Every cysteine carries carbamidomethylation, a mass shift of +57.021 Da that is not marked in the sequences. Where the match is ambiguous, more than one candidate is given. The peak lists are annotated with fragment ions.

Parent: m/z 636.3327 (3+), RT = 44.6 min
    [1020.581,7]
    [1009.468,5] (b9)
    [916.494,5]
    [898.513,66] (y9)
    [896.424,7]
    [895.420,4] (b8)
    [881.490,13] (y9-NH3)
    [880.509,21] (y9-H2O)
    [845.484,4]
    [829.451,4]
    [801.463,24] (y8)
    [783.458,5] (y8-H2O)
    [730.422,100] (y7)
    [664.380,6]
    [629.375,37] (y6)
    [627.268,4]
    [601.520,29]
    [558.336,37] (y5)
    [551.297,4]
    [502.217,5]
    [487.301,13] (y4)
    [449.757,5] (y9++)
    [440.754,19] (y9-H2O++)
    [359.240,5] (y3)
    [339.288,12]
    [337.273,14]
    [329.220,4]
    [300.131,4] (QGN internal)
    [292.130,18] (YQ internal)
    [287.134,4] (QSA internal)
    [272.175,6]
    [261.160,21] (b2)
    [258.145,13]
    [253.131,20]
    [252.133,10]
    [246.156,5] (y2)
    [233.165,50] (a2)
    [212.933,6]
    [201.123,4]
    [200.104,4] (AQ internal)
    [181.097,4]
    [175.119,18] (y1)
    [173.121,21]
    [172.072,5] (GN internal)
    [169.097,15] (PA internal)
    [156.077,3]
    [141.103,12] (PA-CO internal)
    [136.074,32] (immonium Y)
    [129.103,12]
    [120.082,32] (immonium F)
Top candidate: FIYQSAQGNPATAAQIAR
ID confidence: 0.99
Chemical formula: C84H131N25O26; Error: +3.4 ppm; Explained intensity: 74%; Bond coverage: 11 of 17; Source protein: ABC transporter, periplasmic substrate-binding protein, hypothetical (BruAb1_2028, Q57AK5); Residues the ladder does not order: F1-I2, Y3-G8

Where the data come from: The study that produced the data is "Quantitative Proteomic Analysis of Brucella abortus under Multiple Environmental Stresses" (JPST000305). Organism(s): Brucella abortus. The peptides result from digestion with trypsin. Instrument of acquisition: Q Exactive.